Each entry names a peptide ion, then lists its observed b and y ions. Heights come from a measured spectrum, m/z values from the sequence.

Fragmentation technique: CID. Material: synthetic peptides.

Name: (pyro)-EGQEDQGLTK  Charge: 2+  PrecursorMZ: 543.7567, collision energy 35
(169.061;1) [b2] / (248.160;81) [y2] / (297.119;54) [b3] / (331.179;1) [y6^2] / (361.245;12) [y3] / (395.701;2) [y7^2]
(418.266;67) [y4] / (426.162;46) [b4] / (459.730;16) [y8^2] / (488.241;1) [y9^2] / (661.352;72) [y6] / (669.247;31) [b6]
(726.269;33) [b7] / (790.394;26) [y7] / (839.353;100) [b8] / (940.401;50) [b9]

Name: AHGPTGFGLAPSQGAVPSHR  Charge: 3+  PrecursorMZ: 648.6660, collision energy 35
(209.103;9) [b2] / (248.635;5) [y4^2] / (266.125;3) [b3] / (298.169;3) [y5^2] / (312.178;1) [y2] / (362.198;1) [y7^2]
(363.172;1) [b8^2] / (399.210;4) [y3] / (419.714;5) [b9^2] / (426.228;4) [y8^2] / (455.233;6) [b10^2] / (464.225;1) [b5]
(496.263;76) [y4] / (503.759;3) [b11^2] / (518.270;94) [y10^2] / (521.247;1) [b6] / (547.275;1) [b12^2] / (553.789;18) [y11^2]
(595.331;18) [y5] / (610.331;3) [y12^2] / (611.304;8) [b13^2] / (638.841;6) [y13^2] / (639.815;29) [b14^2] / (666.368;15) [y6]
(668.315;5) [b7] / (675.333;27) [b15^2] / (712.376;3) [y14^2] / (723.390;30) [y7] / (725.337;27) [b8] / (740.886;3) [y15^2]
(791.410;3) [y16^2] / (838.421;16) [b9] / (839.937;16) [y17^2] / (851.448;9) [y8] / (868.447;100) [y18^2] / (885.440;4) [b19^2]
(909.458;72) [b10] / (938.480;5) [y9] / (1035.533;25) [y10] / (1093.542;3) [b12] / (1106.570;4) [y11] / (1448.728;1) [b16]

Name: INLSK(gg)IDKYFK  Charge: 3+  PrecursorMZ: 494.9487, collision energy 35
(147.113;1) [y1] / (228.134;18) [b2] / (229.126;2) [y3^2] / (293.173;3) [y4^2] / (294.181;4) [y2] / (341.218;3) [b3]
(350.687;2) [y5^2] / (407.229;5) [y6^2] / (428.250;2) [b4] / (449.753;2) [b7^2] / (457.245;15) [y3] / (528.298;8) [y7^2]
(571.814;34) [y8^2] / (585.340;2) [y4] / (595.332;3) [b9^2] / (628.356;100) [y9^2] / (668.867;7) [b10^2] / (685.377;76) [y10^2]
(700.366;2) [y5]

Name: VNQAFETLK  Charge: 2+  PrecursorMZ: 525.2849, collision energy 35
(214.119;55) [b2] / (245.647;14) [y4^2] / (260.197;18) [y2] / (319.181;5) [y5^2] / (342.177;45) [b3] / (354.700;9) [y6^2]
(361.245;14) [y3] / (413.214;41) [b4] / (418.729;41) [y7^2] / (475.751;59) [y8^2] / (490.287;45) [y4] / (560.283;23) [b5]
(637.356;64) [y5] / (689.325;14) [b6] / (708.393;77) [y6] / (836.451;100) [y7] / (903.457;82) [b8] / (950.494;9) [y8]

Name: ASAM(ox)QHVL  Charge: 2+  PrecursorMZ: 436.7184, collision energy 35
(132.102;3) [y1] / (159.076;10) [b2] / (230.114;1) [b3] / (231.170;6) [y2] / (321.637;4) [b6^2] / (322.165;7) [y5^2]
(357.684;100) [y6^2] / (368.229;10) [y3] / (371.171;58) [b7^2] / (377.149;10) [b4] / (401.200;45) [y7^2] / (496.288;19) [y4]
(505.208;3) [b5] / (642.266;13) [b6] / (643.323;28) [y5] / (714.360;39) [y6] / (741.335;9) [b7] / (801.392;3) [y7]